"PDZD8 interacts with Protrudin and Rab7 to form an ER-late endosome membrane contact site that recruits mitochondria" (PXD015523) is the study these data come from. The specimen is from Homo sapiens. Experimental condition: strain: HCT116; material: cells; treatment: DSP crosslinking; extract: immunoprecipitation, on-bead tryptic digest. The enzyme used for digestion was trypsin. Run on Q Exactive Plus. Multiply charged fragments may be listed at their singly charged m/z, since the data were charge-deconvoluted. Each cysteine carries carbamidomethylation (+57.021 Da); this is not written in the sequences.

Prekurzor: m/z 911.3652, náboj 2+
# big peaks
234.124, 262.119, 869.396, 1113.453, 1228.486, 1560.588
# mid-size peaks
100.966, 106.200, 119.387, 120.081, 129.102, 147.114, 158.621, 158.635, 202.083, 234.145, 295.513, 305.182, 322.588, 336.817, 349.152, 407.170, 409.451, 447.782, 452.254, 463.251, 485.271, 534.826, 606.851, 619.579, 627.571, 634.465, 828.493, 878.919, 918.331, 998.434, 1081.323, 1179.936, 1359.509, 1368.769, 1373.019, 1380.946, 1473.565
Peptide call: NFSNMDDEENYSAASK
P(correct): 99%
Chemical formula: C74H108N20O32S; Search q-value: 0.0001; From protein: Centromere/kinetochore protein zw10 homolog (ZW10, O43264); Protein positions: 609-624; Residues whose order the peaks leave open: N1-F2, N4-M5, E9-Y11, S12-A13
Interpreted peaks: 120.081 imm F, 129.102 y1-H2O, 147.114 y1, 202.083 internal SN, 234.124 a2, 234.145 y2, 262.119 b2, 305.182 y3, 349.152 b3, 463.251 y5, 869.396 y8, 998.434 y9, 1113.453 y10, 1228.486 y11, 1473.565 y13, 1560.588 y14